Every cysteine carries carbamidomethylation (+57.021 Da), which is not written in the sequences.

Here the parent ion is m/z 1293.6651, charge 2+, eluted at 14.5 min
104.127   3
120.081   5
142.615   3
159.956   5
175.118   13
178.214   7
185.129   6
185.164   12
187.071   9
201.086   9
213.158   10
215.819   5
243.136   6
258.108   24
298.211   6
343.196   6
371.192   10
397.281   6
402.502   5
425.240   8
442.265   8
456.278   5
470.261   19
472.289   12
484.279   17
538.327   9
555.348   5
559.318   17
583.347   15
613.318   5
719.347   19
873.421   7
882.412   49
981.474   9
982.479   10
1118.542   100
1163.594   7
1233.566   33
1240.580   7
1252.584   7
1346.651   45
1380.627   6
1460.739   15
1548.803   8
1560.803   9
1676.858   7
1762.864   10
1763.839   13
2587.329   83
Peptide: LVGEALLESNTIIDHVYCSPSLR (99%)
Chemical formula: C113H184N30O37S | Theoretical neutral mass: 2585.3159 Da | Mass error: -0.1 ppm | Bond coverage: 13 of 22 | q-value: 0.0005 | Measured neutral mass: 2585.316 Da | Residues whose order the peaks leave open: L1-V2, G3-A5, L7-N10, T11-I12, P20-L22
Fragment assignments:
y9 1118.542
y7 882.412
y11 1346.651
y10 1233.566
internal GEA 258.108
y6 719.347
b5 470.261
y5 559.318
b6 583.347
y1 175.118
y4 472.289
a2 185.164
internal GEAL 371.192
b2 213.158
y8 M+1 982.479
y13 1560.803
y8 981.474
internal GE 187.071
internal EA 201.086
a5 442.265
internal LE 243.136
internal AL 185.129
internal ALL 298.211
a6 555.348

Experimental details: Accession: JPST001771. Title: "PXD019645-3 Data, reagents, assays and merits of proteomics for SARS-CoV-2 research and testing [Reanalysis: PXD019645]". Sample details: material: cells. The proteins had been digested by trypsin. Instrument for these spectra: Orbitrap Fusion Lumos.